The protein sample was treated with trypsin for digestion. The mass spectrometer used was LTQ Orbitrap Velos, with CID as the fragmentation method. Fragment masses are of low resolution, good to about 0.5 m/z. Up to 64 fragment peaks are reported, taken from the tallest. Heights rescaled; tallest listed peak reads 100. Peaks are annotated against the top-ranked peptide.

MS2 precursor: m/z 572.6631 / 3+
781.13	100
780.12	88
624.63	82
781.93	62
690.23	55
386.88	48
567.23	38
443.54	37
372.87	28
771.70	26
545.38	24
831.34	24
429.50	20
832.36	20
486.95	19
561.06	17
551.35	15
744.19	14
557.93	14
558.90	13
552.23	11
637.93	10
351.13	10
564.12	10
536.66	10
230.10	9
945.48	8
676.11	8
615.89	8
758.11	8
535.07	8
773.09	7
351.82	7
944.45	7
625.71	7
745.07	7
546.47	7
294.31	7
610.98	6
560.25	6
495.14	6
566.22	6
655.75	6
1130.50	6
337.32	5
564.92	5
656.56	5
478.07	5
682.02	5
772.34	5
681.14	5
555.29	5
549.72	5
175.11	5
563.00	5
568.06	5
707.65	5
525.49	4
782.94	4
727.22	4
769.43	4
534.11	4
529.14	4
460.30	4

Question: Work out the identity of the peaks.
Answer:
175.11 → y1+
744.19 → y5+
372.87 → y5++
831.34 → y6+
944.45 → y7+
294.31 → b1++
351.13 → b2++
772.34 → b3+
386.88 → b3++
443.54 → b4++
486.95 → b5++
624.63 → b7++
690.23 → b8++
771.70 → b9++
551.35 → b6-H2O++
745.07 → y5+ M+1

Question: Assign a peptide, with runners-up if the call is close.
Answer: [TMT6plex]-K[TMT6plex]NAISFQMYR
Est. probability: 0.99

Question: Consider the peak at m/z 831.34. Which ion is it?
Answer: The identity of the m/z 831.34 peak is y6+: the last 6 residues (SFQMYR), charge 1+.